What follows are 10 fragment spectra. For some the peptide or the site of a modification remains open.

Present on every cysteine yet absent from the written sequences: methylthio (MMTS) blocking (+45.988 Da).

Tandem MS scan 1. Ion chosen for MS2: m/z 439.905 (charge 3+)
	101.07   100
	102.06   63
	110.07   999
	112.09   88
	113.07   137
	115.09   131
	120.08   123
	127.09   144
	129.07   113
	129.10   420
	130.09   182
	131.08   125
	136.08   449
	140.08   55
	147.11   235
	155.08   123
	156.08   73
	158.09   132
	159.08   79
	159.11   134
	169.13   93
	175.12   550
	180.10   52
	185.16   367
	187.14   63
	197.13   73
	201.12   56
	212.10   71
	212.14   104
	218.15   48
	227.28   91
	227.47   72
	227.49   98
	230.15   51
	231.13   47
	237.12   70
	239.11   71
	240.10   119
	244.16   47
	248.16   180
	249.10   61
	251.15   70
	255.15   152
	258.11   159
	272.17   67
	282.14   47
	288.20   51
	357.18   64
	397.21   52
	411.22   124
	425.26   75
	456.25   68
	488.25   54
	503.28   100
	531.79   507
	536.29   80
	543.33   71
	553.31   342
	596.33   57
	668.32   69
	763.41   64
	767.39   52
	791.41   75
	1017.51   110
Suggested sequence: GTPGGGGPR[Dimethyl]PPSPR
Reliability: 80%
Not ruled out: none in contention
Measured neutral mass: 1316.693 Da
Peak annotations:
	101.07   100 <?>
	102.06   63 <?>
	110.07   999 <?>
	112.09   88 <Imm-R-NH3>
	113.07   137 <?>
	115.09   131 <?>
	120.08   123 <?>
	127.09   144 <?>
	129.07   113 <?>
	129.10   420 <?>
	130.09   182 <?>
	131.08   125 <a2>
	136.08   449 <?>
	140.08   55 <?>
	147.11   235 <?>
	155.08   123 <?>
	156.08   73 <?>
	158.09   132 <y1-NH3>
	159.08   79 <b2>
	159.11   134 <?>
	169.13   93 <?>
	175.12   550 <y1>
	180.10   52 <?>
	185.16   367 <?>
	187.14   63 <?>
	197.13   73 <?>
	201.12   56 <?>
	212.10   71 <internal PGG>
	212.14   104 <?>
	218.15   48 <?>
	227.28   91 <?>
	227.47   72 <?>
	227.49   98 <?>
	230.15   51 <?>
	231.13   47 <?>
	237.12   70 <?>
	239.11   71 <?>
	240.10   119 <?>
	244.16   47 <?>
	248.16   180 <?>
	249.10   61 <?>
	251.15   70 <?>
	255.15   152 <y2-NH3>
	258.11   159 <?>
	272.17   67 <y2>
	282.14   47 <internal PPS>
	288.20   51 <?>
	357.18   64 <?>
	397.21   52 <?>
	411.22   124 <?>
	425.26   75 <?>
	456.25   68 <y4>
	488.25   54 <?>
	503.28   100 <y10(2+)>
	531.79   507 <y11(2+)>
	536.29   80 <y5-NH3>
	543.33   71 <?>
	553.31   342 <y5>
	596.33   57 <?>
	668.32   69 <?>
	763.41   64 <?>
	767.39   52 <?>
	791.41   75 <?>
	1017.51   110 <?>

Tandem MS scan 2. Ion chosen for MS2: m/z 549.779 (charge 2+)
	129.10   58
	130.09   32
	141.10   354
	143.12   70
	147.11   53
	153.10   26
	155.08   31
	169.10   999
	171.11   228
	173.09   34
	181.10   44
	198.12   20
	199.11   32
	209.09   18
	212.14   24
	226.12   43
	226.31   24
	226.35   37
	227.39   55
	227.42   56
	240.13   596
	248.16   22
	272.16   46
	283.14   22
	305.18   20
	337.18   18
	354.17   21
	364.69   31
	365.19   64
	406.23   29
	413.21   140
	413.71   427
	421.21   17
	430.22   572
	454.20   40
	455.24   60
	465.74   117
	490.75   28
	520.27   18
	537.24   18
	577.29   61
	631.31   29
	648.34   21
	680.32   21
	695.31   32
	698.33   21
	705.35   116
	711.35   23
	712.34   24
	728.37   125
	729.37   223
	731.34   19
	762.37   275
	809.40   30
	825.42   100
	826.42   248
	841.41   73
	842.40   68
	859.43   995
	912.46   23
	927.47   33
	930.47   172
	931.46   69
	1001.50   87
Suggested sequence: PAAPGGAGNTGTK
Reliability: 99%
Not ruled out: none in contention
Calculated monoisotopic mass: 1097.5465 Da | Protein: Cytoskeleton-associated protein 5 (CKAP5, Q14008) | Protein's organism: Homo sapiens | Measured neutral mass: 1097.543 Da | Stretches of unproven order: none
Peak annotations:
	129.10   58 <y1-H2O>
	130.09   32 <y1-NH3>
	141.10   354 <a2>
	143.12   70 <?>
	147.11   53 <y1>
	153.10   26 <?>
	155.08   31 <internal PG>
	169.10   999 <b2>
	171.11   228 <?>
	173.09   34 <?>
	181.10   44 <?>
	198.12   20 <?>
	199.11   32 <?>
	209.09   18 <?>
	212.14   24 <a3>
	226.12   43 <internal APG>
	226.31   24 <?>
	226.35   37 <?>
	227.39   55 <?>
	227.42   56 <?>
	240.13   596 <b3>
	248.16   22 <y2>
	272.16   46 <?>
	283.14   22 <internal APGG>
	305.18   20 <y3>
	337.18   18 <b4>
	354.17   21 <?>
	364.69   31 <?>
	365.19   64 <?>
	406.23   29 <y4>
	413.21   140 <?>
	413.71   427 <?>
	421.21   17 <y10-H2O(2+)>
	430.22   572 <y10(2+)>
	454.20   40 <internal PGGAGN>
	455.24   60 <?>
	465.74   117 <y11(2+)>
	490.75   28 <?>
	520.27   18 <y5>
	537.24   18 <?>
	577.29   61 <y6>
	631.31   29 <?>
	648.34   21 <y7>
	680.32   21 <?>
	695.31   32 <?>
	698.33   21 <?>
	705.35   116 <y8>
	711.35   23 <?>
	712.34   24 <?>
	728.37   125 <?>
	729.37   223 <?>
	731.34   19 <?>
	762.37   275 <y9>
	809.40   30 <?>
	825.42   100 <?>
	826.42   248 <?>
	841.41   73 <y10-H2O>
	842.40   68 <y10-NH3>
	859.43   995 <y10>
	912.46   23 <y11-H2O>
	927.47   33 <?>
	930.47   172 <y11>
	931.46   69 <?>
	1001.50   87 <y12>

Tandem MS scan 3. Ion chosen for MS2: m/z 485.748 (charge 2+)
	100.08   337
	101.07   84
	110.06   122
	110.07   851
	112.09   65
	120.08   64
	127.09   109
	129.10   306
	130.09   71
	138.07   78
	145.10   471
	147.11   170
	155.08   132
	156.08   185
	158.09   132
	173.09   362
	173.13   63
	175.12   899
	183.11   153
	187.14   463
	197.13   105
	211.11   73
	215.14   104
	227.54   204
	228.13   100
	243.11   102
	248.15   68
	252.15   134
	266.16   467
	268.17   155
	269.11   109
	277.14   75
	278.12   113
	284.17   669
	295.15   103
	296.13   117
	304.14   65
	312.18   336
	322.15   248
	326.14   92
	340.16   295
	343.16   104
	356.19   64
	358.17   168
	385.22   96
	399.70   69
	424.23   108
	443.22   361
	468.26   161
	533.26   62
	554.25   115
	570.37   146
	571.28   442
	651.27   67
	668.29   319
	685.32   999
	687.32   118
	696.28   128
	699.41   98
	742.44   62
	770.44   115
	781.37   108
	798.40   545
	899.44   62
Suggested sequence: ATLNQMHR
Reliability: 99%
Not ruled out: none in contention
Calculated monoisotopic mass: 969.4814 Da | Protein: Small ribosomal subunit protein uS12m (MRPS12, O15235) | Protein's organism: Homo sapiens | Measured neutral mass: 969.481 Da | Peptide ends: one end was not made by the enzyme | Stretches of unproven order: none
Peak annotations:
	100.08   337 <?>
	101.07   84 <Imm-Q>
	110.06   122 <?>
	110.07   851 <Imm-H>
	112.09   65 <Imm-R-NH3>
	120.08   64 <?>
	127.09   109 <?>
	129.10   306 <?>
	130.09   71 <?>
	138.07   78 <?>
	145.10   471 <a2>
	147.11   170 <?>
	155.08   132 <b2-H2O>
	156.08   185 <?>
	158.09   132 <y1-NH3>
	173.09   362 <b2>
	173.13   63 <?>
	175.12   899 <y1>
	183.11   153 <?>
	187.14   463 <internal TL-CO>
	197.13   105 <internal TL-H2O>
	211.11   73 <?>
	215.14   104 <internal TL>
	227.54   204 <?>
	228.13   100 <internal LN>
	243.11   102 <internal NQ>
	248.15   68 <?>
	252.15   134 <?>
	266.16   467 <?>
	268.17   155 <b3-H2O>
	269.11   109 <internal MH>
	277.14   75 <?>
	278.12   113 <?>
	284.17   669 <?>
	295.15   103 <y2-NH3>
	296.13   117 <?>
	304.14   65 <?>
	312.18   336 <y2>
	322.15   248 <?>
	326.14   92 <?>
	340.16   295 <?>
	343.16   104 <y5(2+)>
	356.19   64 <internal LNQ>
	358.17   168 <?>
	385.22   96 <?>
	399.70   69 <y6(2+)>
	424.23   108 <?>
	443.22   361 <y3>
	468.26   161 <?>
	533.26   62 <?>
	554.25   115 <y4-NH3>
	570.37   146 <?>
	571.28   442 <y4>
	651.27   67 <?>
	668.29   319 <y5-NH3>
	685.32   999 <y5>
	687.32   118 <?>
	696.28   128 <?>
	699.41   98 <?>
	742.44   62 <?>
	770.44   115 <?>
	781.37   108 <y6-NH3>
	798.40   545 <y6>
	899.44   62 <y7>

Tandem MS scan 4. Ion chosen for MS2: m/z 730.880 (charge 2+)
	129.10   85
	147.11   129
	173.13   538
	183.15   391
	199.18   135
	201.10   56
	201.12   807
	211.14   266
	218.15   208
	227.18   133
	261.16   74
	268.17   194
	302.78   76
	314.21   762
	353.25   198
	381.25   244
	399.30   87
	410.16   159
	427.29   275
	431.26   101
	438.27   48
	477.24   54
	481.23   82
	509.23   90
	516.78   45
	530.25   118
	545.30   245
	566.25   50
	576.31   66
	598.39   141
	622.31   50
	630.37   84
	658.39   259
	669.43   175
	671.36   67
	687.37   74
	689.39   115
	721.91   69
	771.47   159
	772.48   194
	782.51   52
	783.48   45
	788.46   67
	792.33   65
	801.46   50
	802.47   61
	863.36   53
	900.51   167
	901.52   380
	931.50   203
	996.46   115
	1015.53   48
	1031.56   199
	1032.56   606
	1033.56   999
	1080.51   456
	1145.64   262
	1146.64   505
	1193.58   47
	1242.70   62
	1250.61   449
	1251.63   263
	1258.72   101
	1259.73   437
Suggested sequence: PIGLCCIAPVLAAK
Reliability: 99%
Not ruled out: none in contention
Calculated monoisotopic mass: 1459.7423 Da | Protein: Glutamine amidotransferase-like class 1 domain-containing protein 3, mitochondrial (GATD3, P0DPI2) | Protein's organism: Homo sapiens | Measured neutral mass: 1459.745 Da | Stretches of unproven order: P1-I2, P9-A12
Peak annotations:
	129.10   85 <y1-H2O>
	147.11   129 <y1>
	173.13   538 <?>
	183.15   391 <a2>
	199.18   135 <?>
	201.10   56 <?>
	201.12   807 <y2-NH3>
	211.14   266 <b2>
	218.15   208 <y2>
	227.18   133 <?>
	261.16   74 <?>
	268.17   194 <b3>
	302.78   76 <?>
	314.21   762 <?>
	353.25   198 <a4>
	381.25   244 <b4>
	399.30   87 <?>
	410.16   159 <?>
	427.29   275 <?>
	431.26   101 <?>
	438.27   48 <?>
	477.24   54 <?>
	481.23   82 <?>
	509.23   90 <?>
	516.78   45 <?>
	530.25   118 <b5>
	545.30   245 <?>
	566.25   50 <?>
	576.31   66 <?>
	598.39   141 <y6>
	622.31   50 <?>
	630.37   84 <?>
	658.39   259 <?>
	669.43   175 <y7>
	671.36   67 <?>
	687.37   74 <?>
	689.39   115 <?>
	721.91   69 <?>
	771.47   159 <?>
	772.48   194 <?>
	782.51   52 <y8>
	783.48   45 <?>
	788.46   67 <?>
	792.33   65 <b7>
	801.46   50 <?>
	802.47   61 <?>
	863.36   53 <b8>
	900.51   167 <?>
	901.52   380 <?>
	931.50   203 <y9>
	996.46   115 <?>
	1015.53   48 <?>
	1031.56   199 <?>
	1032.56   606 <?>
	1033.56   999 <?>
	1080.51   456 <y10>
	1145.64   262 <?>
	1146.64   505 <?>
	1193.58   47 <y11>
	1242.70   62 <?>
	1250.61   449 <y12>
	1251.63   263 <?>
	1258.72   101 <?>
	1259.73   437 <?>

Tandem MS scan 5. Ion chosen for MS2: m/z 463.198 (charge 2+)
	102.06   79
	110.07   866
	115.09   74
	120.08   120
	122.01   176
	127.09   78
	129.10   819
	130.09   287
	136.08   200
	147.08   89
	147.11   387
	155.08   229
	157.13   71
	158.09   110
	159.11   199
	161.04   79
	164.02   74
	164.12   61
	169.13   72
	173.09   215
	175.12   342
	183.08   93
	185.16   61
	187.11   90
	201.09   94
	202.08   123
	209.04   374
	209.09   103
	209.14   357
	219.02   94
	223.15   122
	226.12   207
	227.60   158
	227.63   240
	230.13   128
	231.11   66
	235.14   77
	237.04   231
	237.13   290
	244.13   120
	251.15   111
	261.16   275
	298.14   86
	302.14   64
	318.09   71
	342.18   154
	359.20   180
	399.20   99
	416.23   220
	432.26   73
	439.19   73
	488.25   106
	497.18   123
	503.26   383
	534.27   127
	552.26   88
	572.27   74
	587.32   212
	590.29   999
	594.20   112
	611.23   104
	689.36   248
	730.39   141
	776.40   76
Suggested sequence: CSVSSGPSR
Reliability: 99%
Not ruled out: none in contention
Calculated monoisotopic mass: 924.3793 Da | Protein: THO complex subunit 3 (THOC3, Q96J01) | Protein's organism: Homo sapiens | Measured neutral mass: 924.381 Da | Peptide ends: one end was not made by the enzyme | Stretches of unproven order: P7-S8
Peak annotations:
	102.06   79 <?>
	110.07   866 <?>
	115.09   74 <?>
	120.08   120 <?>
	122.01   176 <a1>
	127.09   78 <?>
	129.10   819 <?>
	130.09   287 <?>
	136.08   200 <?>
	147.08   89 <?>
	147.11   387 <?>
	155.08   229 <?>
	157.13   71 <?>
	158.09   110 <y1-NH3>
	159.11   199 <?>
	161.04   79 <?>
	164.02   74 <?>
	164.12   61 <?>
	169.13   72 <?>
	173.09   215 <?>
	175.12   342 <y1>
	183.08   93 <?>
	185.16   61 <?>
	187.11   90 <?>
	201.09   94 <?>
	202.08   123 <?>
	209.04   374 <a2>
	209.09   103 <?>
	209.14   357 <?>
	219.02   94 <b2-H2O>
	223.15   122 <?>
	226.12   207 <?>
	227.60   158 <?>
	227.63   240 <?>
	230.13   128 <?>
	231.11   66 <?>
	235.14   77 <?>
	237.04   231 <b2>
	237.13   290 <?>
	244.13   120 <?>
	251.15   111 <?>
	261.16   275 <?>
	298.14   86 <?>
	302.14   64 <?>
	318.09   71 <b3-H2O>
	342.18   154 <y3-NH3>
	359.20   180 <y3>
	399.20   99 <y4-NH3>
	416.23   220 <y4>
	432.26   73 <?>
	439.19   73 <?>
	488.25   106 <?>
	497.18   123 <?>
	503.26   383 <y5>
	534.27   127 <?>
	552.26   88 <?>
	572.27   74 <y6-H2O>
	587.32   212 <?>
	590.29   999 <y6>
	594.20   112 <?>
	611.23   104 <?>
	689.36   248 <y7>
	730.39   141 <?>
	776.40   76 <y8>

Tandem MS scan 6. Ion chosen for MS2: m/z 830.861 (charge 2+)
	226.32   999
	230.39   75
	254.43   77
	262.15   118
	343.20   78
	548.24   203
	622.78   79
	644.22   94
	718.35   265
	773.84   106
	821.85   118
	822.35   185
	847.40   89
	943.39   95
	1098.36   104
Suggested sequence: GGGGGQDN[Deamidated]GLEGLGNDSR
Reliability: 85%
Not ruled out: none in contention
Calculated monoisotopic mass: 1659.7085 Da | Protein: U1 small nuclear ribonucleoprotein 70 kDa (SNRNP70, P08621) | Protein's organism: Homo sapiens | Measured neutral mass: 1659.707 Da | Stretches of unproven order: G3-N8, G9-L10, G12-L13, G14-D16, S17-R18
Peak annotations:
	226.32   999 <?>
	230.39   75 <?>
	254.43   77 <?>
	262.15   118 <y2>
	343.20   78 <?>
	548.24   203 <y5>
	622.78   79 <?>
	644.22   94 <b8>
	718.35   265 <y7>
	773.84   106 <y16(2+)>
	821.85   118 <parent-H2O(2+)>
	822.35   185 <parent-NH3(2+)>
	847.40   89 <y8>
	943.39   95 <?>
	1098.36   104 <?>

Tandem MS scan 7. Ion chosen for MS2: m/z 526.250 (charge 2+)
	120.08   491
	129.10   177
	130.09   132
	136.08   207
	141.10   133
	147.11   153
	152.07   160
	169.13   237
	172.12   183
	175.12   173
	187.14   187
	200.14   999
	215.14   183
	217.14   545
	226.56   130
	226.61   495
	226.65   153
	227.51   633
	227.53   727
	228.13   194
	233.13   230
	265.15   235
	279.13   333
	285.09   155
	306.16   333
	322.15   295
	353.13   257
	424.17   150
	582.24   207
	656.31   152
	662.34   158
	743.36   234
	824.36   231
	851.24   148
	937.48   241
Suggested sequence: NIELGTACGK
Reliability: 99%
Not ruled out: none in contention
Calculated monoisotopic mass: 1050.4838 Da | Protein: Large ribosomal subunit protein eL30 (RPL30, P62888) | Protein's organism: Homo sapiens | Measured neutral mass: 1050.485 Da | Peptide ends: one end was not made by the enzyme | Stretches of unproven order: N1-I2, E3-L4, G5-T6, C8-G9
Peak annotations:
	120.08   491 <?>
	129.10   177 <y1-H2O>
	130.09   132 <y1-NH3>
	136.08   207 <?>
	141.10   133 <?>
	147.11   153 <y1>
	152.07   160 <?>
	169.13   237 <?>
	172.12   183 <?>
	175.12   173 <?>
	187.14   187 <?>
	200.14   999 <a2>
	215.14   183 <?>
	217.14   545 <?>
	226.56   130 <?>
	226.61   495 <?>
	226.65   153 <?>
	227.51   633 <?>
	227.53   727 <?>
	228.13   194 <b2>
	233.13   230 <?>
	265.15   235 <?>
	279.13   333 <?>
	285.09   155 <?>
	306.16   333 <?>
	322.15   295 <?>
	353.13   257 <y3>
	424.17   150 <y4>
	582.24   207 <y6>
	656.31   152 <?>
	662.34   158 <?>
	743.36   234 <?>
	824.36   231 <y8>
	851.24   148 <?>
	937.48   241 <?>

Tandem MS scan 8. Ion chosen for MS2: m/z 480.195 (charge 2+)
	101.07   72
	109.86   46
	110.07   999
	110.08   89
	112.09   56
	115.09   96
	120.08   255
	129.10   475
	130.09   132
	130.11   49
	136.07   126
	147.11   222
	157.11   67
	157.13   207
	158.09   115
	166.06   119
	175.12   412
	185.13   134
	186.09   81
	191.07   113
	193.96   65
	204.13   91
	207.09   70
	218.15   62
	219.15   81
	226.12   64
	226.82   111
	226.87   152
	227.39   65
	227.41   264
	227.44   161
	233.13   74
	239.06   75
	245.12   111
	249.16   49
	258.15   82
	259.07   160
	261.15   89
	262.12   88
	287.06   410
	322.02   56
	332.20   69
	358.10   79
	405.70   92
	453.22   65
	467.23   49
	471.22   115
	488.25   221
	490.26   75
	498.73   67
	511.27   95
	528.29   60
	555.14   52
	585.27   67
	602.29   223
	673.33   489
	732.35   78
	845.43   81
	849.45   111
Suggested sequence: CHANPSER
Reliability: 99%
Not ruled out: none in contention
Calculated monoisotopic mass: 958.3749 Da | Protein: Coatomer subunit beta (COPB1, P53618) | Protein's organism: Homo sapiens | Measured neutral mass: 958.375 Da | Peptide ends: one end was not made by the enzyme | Stretches of unproven order: P5-E7
Peak annotations:
	101.07   72 <?>
	109.86   46 <?>
	110.07   999 <Imm-H>
	110.08   89 <?>
	112.09   56 <Imm-R-NH3>
	115.09   96 <?>
	120.08   255 <?>
	129.10   475 <?>
	130.09   132 <?>
	130.11   49 <?>
	136.07   126 <?>
	147.11   222 <?>
	157.11   67 <y1-H2O>
	157.13   207 <?>
	158.09   115 <y1-NH3>
	166.06   119 <?>
	175.12   412 <y1>
	185.13   134 <?>
	186.09   81 <internal AN>
	191.07   113 <?>
	193.96   65 <?>
	204.13   91 <?>
	207.09   70 <?>
	218.15   62 <?>
	219.15   81 <?>
	226.12   64 <?>
	226.82   111 <?>
	226.87   152 <?>
	227.39   65 <?>
	227.41   264 <?>
	227.44   161 <?>
	233.13   74 <?>
	239.06   75 <?>
	245.12   111 <?>
	249.16   49 <?>
	258.15   82 <?>
	259.07   160 <a2>
	261.15   89 <?>
	262.12   88 <?>
	287.06   410 <b2>
	322.02   56 <?>
	332.20   69 <?>
	358.10   79 <b3>
	405.70   92 <y7(2+)>
	453.22   65 <?>
	467.23   49 <?>
	471.22   115 <y4-NH3>
	488.25   221 <y4>
	490.26   75 <?>
	498.73   67 <?>
	511.27   95 <?>
	528.29   60 <?>
	555.14   52 <?>
	585.27   67 <?>
	602.29   223 <y5>
	673.33   489 <y6>
	732.35   78 <?>
	845.43   81 <?>
	849.45   111 <?>

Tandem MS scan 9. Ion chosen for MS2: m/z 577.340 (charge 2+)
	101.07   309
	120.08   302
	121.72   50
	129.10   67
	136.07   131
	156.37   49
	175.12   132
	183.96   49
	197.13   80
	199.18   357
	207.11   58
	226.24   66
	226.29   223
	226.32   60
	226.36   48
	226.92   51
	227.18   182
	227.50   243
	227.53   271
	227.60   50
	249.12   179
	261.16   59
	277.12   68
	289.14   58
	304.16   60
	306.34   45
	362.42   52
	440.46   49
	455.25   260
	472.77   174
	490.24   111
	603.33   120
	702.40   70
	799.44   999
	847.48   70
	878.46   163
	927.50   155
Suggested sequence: LLQPVLWER
Reliability: 99%
Not ruled out: none in contention
Calculated monoisotopic mass: 1152.6655 Da | Protein: Exportin-2 (CSE1L, P55060) | Protein's organism: Homo sapiens | Measured neutral mass: 1152.665 Da | Peptide ends: one end was not made by the enzyme | Stretches of unproven order: none
Peak annotations:
	101.07   309 <Imm-Q>
	120.08   302 <?>
	121.72   50 <?>
	129.10   67 <?>
	136.07   131 <?>
	156.37   49 <?>
	175.12   132 <y1>
	183.96   49 <?>
	197.13   80 <internal PV>
	199.18   357 <a2>
	207.11   58 <?>
	226.24   66 <?>
	226.29   223 <?>
	226.32   60 <?>
	226.36   48 <?>
	226.92   51 <?>
	227.18   182 <b2>
	227.50   243 <?>
	227.53   271 <?>
	227.60   50 <?>
	249.12   179 <?>
	261.16   59 <?>
	277.12   68 <?>
	289.14   58 <?>
	304.16   60 <y2>
	306.34   45 <?>
	362.42   52 <?>
	440.46   49 <?>
	455.25   260 <y7-H2O(2+)>
	472.77   174 <?>
	490.24   111 <y3>
	603.33   120 <y4>
	702.40   70 <y5>
	799.44   999 <y6>
	847.48   70 <?>
	878.46   163 <?>
	927.50   155 <y7>

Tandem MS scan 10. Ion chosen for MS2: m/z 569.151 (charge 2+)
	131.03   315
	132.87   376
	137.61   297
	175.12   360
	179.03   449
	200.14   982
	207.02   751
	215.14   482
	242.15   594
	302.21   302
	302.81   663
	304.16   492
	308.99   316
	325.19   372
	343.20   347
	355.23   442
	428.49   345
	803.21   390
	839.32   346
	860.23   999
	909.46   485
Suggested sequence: GCAGGCECGDK
Reliability: 75%
Not ruled out: none in contention
Measured neutral mass: 1136.287 Da
Peak annotations:
	131.03   315 <?>
	132.87   376 <?>
	137.61   297 <?>
	175.12   360 <?>
	179.03   449 <a2>
	200.14   982 <?>
	207.02   751 <b2>
	215.14   482 <?>
	242.15   594 <?>
	302.21   302 <?>
	302.81   663 <?>
	304.16   492 <?>
	308.99   316 <?>
	325.19   372 <?>
	343.20   347 <?>
	355.23   442 <?>
	428.49   345 <?>
	803.21   390 <y7>
	839.32   346 <?>
	860.23   999 <y8>
	909.46   485 <?>

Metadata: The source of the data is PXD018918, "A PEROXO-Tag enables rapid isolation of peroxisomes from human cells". The sample originates from Homo sapiens. The study introduces a peroxisome-targeted 3XHA epitope tag (PEROXO-Tag) and an anti-HA immunoprecipitation workflow for rapid isolation of peroxisomes from HEK293T cells, characterised by proteomics. Sample details: strain: HEK293T; material: whole-cell lysate; extract: none (whole-cell digest); pool: Control-PEROXO and HA-PEROXO cells combined, high pH fractionated. Digest: trypsin. Spectra from Q Exactive HF-X.